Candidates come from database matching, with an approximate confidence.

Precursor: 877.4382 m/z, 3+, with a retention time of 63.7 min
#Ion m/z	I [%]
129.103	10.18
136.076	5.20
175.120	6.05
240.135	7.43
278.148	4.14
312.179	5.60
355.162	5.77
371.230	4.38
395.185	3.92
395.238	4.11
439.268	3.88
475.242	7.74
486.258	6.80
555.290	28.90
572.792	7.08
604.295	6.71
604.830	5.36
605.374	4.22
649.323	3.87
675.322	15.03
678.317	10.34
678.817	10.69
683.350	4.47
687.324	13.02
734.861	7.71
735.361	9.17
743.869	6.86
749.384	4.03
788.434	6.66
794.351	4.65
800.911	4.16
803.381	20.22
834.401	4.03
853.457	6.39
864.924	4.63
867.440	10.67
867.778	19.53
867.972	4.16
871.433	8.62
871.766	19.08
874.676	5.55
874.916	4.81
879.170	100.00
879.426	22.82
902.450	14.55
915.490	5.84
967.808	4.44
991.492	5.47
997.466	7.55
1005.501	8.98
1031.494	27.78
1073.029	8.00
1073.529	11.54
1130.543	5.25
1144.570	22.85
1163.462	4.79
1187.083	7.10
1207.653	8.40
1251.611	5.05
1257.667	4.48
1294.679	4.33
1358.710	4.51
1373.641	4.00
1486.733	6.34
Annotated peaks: [(175.120, "y1"), (312.179, "y2"), (475.242, "y3"), (675.322, "y5"), (803.381, "y6"), (902.450, "y7"), (1031.494, "y8"), (1144.570, "y9"), (572.792, "y9++"), (1257.667, "y10"), (1358.710, "y11"), (991.492, "y16++"), (1073.029, "y17++"), (1130.543, "y18++"), (1187.083, "y19++"), (1251.611, "y20++"), (371.230, "b3"), (486.258, "b4"), (649.323, "b5"), (834.401, "b7"), (997.466, "b8"), (1373.641, "b11"), (687.324, "b11++"), (1486.733, "b12"), (743.869, "b12++"), (864.924, "b14++"), (240.135, "b2-H2O"), (678.317, "b11-H2O++"), (678.817, "b11-NH3++"), (734.861, "b12-H2O++"), (1005.501, "b17-NH3++"), (871.433, "prec-H2O+++"), (871.766, "prec-NH3+++"), (136.076, "imm Y"), (735.361, "b12-H2O++ 13C"), (1073.529, "y17++ 13C")]
Assignment: KEIDYANYFQTLIEVQAEYHR (almost certain)
Formula: C120H176N30O37
Calculated mass: 2629.2813 Da
Bond coverage: 17 of 20
Protein match: Rho GTPase-activating protein 44 (ARHGAP44, Q17R89)
Protein positions: 207-227
Taxon: Homo sapiens
Order not fixed by the main ion series: A6-N7, F9-Q10, A17-E18

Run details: Taxon: Homo sapiens. Method used for fragmentation: HCD.